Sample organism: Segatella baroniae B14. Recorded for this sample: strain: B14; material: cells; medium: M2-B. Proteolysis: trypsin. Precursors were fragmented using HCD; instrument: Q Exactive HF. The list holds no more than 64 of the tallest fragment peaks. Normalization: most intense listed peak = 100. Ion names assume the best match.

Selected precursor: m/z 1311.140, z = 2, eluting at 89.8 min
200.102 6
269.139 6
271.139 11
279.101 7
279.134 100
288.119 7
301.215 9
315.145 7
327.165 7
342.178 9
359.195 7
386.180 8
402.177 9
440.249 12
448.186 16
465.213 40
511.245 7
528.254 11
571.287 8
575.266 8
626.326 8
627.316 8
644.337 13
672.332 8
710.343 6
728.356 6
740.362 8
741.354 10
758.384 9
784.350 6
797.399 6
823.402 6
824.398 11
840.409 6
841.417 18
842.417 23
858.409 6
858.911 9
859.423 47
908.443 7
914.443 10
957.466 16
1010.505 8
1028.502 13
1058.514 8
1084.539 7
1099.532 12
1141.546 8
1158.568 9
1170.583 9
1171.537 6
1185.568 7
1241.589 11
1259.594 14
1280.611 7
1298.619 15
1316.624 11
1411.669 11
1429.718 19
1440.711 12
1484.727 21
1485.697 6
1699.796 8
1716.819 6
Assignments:
* 279.134 = y2
* 465.213 = y3
* 359.195 = b4
* 644.337 = b6
* 758.384 = b7
* 859.423 = b8
* 1158.568 = b11
* 1259.594 = b12
* 1316.624 = b13
* 1429.718 = b14
* 1716.819 = b17
* 440.249 = b5-H2O
* 626.326 = b6-H2O
* 740.362 = b7-H2O
* 741.354 = b7-NH3
* 841.417 = b8-H2O
* 842.417 = b8-NH3
* 1010.505 = b10-NH3
* 1141.546 = b11-NH3
* 1241.589 = b12-H2O
* 1298.619 = b13-H2O
* 1699.796 = b17-NH3
* 200.102 = AQ internal
* 271.139 = AAQ internal
* 288.119 = TEG internal
* 315.145 = QW internal
* 342.178 = AAAQ internal
* 386.180 = AQW internal
* 402.177 = WNT internal
* 571.287 = PAMTGI internal
First choice: TGLSVWNTPAMTGITEGVAAAQWPY (90%)
Mods: none
Backbone bonds with an ion: 11 of 24
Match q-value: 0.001
From protein: Endoglucanase 1 (PBR_1769, D8DW58)
Observed mass: 2620.265 Da
Order not fixed by the main ion series: T1-S4, V5-W6, P9-M11, T15-G17, V18-Q22, P24-Y25